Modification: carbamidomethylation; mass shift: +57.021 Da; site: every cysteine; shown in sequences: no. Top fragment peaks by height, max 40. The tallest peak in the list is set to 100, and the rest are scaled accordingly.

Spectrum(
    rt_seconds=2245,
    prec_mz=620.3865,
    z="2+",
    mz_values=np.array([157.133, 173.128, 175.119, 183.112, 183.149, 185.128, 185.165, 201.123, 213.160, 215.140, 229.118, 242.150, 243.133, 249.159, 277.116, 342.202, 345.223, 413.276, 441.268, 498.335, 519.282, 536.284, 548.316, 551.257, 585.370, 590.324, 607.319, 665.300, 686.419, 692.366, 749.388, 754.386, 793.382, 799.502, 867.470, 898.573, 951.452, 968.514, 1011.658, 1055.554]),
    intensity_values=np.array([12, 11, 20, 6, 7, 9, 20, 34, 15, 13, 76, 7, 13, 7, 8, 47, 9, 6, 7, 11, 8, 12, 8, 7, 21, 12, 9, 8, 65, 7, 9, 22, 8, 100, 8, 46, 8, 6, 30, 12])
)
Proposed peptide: VELVITSPLLR
Match probability: 99%
Precursor mass error: -1.1 ppm
Matched intensity: 70%
Bonds covered: 7 of 10
Matched peaks: 175.12 (y_1 +R), 498.34 (y_4 +PLL), 585.37 (y_5 +S), 686.42 (y_6 +T), 799.50 (y_7 +I), 898.57 (y_8 +V), 1011.66 (y_9 +L), 229.12 (b_2 +VE), 342.20 (b_3 +L), 441.27 (b_4 +V), 201.12 (a_2), 413.28 (a_4), 185.17 (internal LV-CO), 213.16 (internal LV), 215.14 (internal IT), 243.13 (internal EL)

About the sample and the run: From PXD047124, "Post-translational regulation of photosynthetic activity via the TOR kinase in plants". The analysed material came from Nicotiana benthamiana. Sample conditions: material: leaf; treatment: biotin labelling; extract: streptavidin enrichment of biotinylated proteins. The digestion used trypsin. Acquisition: HCD on Q Exactive.